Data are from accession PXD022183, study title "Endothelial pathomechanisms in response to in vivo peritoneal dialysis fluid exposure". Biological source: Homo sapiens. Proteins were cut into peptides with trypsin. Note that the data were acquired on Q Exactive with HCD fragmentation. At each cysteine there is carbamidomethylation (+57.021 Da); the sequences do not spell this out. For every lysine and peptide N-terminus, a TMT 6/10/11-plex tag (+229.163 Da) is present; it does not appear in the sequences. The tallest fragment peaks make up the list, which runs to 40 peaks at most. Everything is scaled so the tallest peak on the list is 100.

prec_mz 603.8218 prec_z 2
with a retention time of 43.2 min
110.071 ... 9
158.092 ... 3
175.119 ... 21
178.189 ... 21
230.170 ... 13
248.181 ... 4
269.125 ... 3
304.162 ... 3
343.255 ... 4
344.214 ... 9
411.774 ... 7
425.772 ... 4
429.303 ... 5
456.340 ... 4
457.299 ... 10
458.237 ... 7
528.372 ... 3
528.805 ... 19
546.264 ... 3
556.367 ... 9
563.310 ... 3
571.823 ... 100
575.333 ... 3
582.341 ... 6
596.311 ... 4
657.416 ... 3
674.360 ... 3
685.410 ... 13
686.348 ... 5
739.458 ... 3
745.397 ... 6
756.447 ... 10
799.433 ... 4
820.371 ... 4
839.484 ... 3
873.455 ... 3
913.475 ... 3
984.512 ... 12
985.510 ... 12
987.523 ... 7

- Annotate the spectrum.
  175.12 is y1, 304.16 is y2, 344.21 is b1, 457.30 is b2, 556.37 is b3, 685.41 is b4, 756.45 is b5, 158.09 is y1-NH3, 458.24 is y4-CH4SO, 686.35 is y6-CH4SO, 799.43 is y7-CH4SO, 839.48 is b6-CH4SO, 429.30 is a2, 528.37 is a3, 657.42 is a4, 571.82 is precursor-CH4SO²⁺, 230.17 is whole tag

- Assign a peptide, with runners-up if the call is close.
  NIVEAM(+15.99)ER (prob. 0.99)

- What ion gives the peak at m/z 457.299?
  Ion b2 is the peak at m/z 457.299: the first 2 residues (NI), charge 1+.